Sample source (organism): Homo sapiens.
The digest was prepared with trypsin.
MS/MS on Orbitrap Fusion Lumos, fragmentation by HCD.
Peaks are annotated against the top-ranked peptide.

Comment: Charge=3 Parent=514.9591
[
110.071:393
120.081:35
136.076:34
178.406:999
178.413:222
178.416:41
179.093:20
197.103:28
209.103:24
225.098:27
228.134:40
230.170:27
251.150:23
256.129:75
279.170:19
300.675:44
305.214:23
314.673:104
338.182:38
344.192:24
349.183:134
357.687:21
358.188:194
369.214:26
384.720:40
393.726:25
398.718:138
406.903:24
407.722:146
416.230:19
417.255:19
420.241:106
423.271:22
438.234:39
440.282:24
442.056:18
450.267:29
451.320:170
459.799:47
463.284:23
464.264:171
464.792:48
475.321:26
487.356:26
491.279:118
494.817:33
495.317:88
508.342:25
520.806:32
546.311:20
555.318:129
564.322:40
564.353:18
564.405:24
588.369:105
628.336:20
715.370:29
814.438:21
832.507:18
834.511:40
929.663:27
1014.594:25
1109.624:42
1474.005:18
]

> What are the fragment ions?
y2 +IF = 279.170, y3 +H = 416.230, b1 +(tmtpro)-D = 420.241, b2 +A = 491.279, b3 +H = 628.336, b3^2 = 314.673, b4 +S = 715.370, b4^2 = 358.188, b5 +V = 814.438, b5^2 = 407.722, b6^2 +L = 464.264, b7^2 +L = 520.806, b8^2 +S = 564.322, b4-H2O^2 = 349.183, b5-H2O^2 = 398.718, b8-H2O = 1109.624, b8-H2O^2 = 555.318, a2 = 463.284, internal HS-CO = 197.103, internal AH = 209.103, internal HS = 225.098, internal HI = 251.150, internal LSH = 338.182, imm(H) = 110.071, imm(F) = 120.081, whole tag = 305.214

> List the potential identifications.
(tmtpro)-DAHSVLLSHIF (99%)

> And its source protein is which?
GDH/6PGL endoplasmic bifunctional protein (H6PD, O95479), residues 456 to 466.

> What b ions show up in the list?
b1, b2, b3, b4, b5, b6, b7 and b8.

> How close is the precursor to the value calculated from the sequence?
That is an error of +1.8 ppm, since the calculated m/z is 514.9582.

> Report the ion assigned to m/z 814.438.
The ion observed at m/z 814.438 is b5. It represents the first 5 residues (DAHSV), charge 1+.